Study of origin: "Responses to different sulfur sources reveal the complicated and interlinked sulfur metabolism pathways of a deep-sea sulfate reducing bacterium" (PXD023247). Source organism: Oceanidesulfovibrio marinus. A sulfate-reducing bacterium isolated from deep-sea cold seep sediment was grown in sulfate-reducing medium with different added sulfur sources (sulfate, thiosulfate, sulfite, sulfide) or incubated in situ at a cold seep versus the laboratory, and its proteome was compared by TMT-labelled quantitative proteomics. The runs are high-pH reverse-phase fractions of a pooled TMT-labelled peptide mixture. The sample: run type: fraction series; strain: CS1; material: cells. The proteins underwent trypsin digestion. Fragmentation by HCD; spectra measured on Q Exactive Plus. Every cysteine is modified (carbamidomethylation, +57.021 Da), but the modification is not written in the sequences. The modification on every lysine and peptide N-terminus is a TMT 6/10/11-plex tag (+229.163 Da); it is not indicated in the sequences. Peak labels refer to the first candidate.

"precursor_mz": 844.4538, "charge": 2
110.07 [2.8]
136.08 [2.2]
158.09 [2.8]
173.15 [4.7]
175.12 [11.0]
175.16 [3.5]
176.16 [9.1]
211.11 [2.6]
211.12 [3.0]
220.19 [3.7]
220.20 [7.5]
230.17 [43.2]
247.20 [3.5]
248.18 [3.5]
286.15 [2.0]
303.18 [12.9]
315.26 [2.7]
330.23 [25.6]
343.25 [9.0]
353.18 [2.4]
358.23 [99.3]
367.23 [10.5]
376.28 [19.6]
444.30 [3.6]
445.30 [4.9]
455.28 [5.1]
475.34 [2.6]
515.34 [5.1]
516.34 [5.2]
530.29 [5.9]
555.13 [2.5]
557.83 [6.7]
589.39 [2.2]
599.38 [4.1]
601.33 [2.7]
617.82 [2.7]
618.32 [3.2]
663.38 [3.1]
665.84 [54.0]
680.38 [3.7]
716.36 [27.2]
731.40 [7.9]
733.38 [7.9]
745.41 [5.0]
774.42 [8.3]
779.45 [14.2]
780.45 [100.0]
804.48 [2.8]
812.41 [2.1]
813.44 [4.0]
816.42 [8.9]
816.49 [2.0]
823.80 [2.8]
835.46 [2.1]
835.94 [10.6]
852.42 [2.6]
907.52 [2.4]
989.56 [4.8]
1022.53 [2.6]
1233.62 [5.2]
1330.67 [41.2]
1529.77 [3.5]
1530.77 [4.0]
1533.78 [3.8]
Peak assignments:
- 136.08: Imm-Y
- 158.09: y1-17
- 175.12: y1
- 230.17: cleaved tag
- 286.15: y3-17
- 303.18: y3
- 330.23: a1
- 358.23: b1
- 455.28: b2
- 618.32: y6
- 665.84: y13(2+)
- 835.94: precursor-17(2+)
- 852.42: y8
- 907.52: b7
- 1022.53: y10
- 1233.62: y12
- 1330.67: y13
Proposed peptide: QPPNGLAYSVEGAR (confidence 99%)
PTMs: only the fixed ones; Chemical formula: C71[13C]4H119N20[15N]O23; Calculated mass: 1686.8892 Da; Precursor mass error: +2.3 ppm; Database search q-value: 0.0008; Protein: Carbamoyl phosphate synthase large chain (carB, A0ABX6NID7); Residues: 702-715; Organism: Oceanidesulfovibrio marinus; Residues whose order the peaks leave open: P3-N4, G5-L6, S9-E11, G12-A13